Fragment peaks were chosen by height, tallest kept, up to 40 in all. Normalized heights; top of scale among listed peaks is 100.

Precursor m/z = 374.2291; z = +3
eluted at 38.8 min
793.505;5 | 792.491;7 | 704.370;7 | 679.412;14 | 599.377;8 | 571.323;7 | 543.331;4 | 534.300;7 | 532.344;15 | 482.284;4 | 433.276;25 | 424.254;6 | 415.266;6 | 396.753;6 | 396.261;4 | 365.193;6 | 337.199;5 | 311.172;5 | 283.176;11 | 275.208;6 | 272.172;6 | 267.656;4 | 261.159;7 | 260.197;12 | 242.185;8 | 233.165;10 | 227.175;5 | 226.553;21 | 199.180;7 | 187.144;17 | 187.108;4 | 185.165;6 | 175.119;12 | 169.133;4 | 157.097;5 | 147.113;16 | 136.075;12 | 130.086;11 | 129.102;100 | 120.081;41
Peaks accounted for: 147.113 = y1, 275.208 = y2, 433.276 = y4, 532.344 = y5, 679.412 = y6, 792.491 = y7, 396.753 = y7(2+), 129.102 = y1-18, 130.086 = y1-17, 415.266 = y4-18, 311.172 = b4-18, 424.254 = b5-18, 571.323 = b6-18, 120.081 = immonium F
Plausible peptides:
1. GGTILFVGTKK: high
Formula: C52H89N13O14
Theoretical neutral mass: 1119.6652 Da
Explained intensity: 57%
Taxon: Fervidobacterium pennivorans
Order taken from the database: G1-I4, G8-T9

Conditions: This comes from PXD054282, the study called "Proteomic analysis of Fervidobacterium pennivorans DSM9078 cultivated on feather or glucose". The sample comes from Fervidobacterium pennivorans DSM 9078. Conditions of this sample: strain: DSM 9078; genome: CP003260. Digestion enzyme: trypsin. MS instrument: Orbitrap Exploris 480.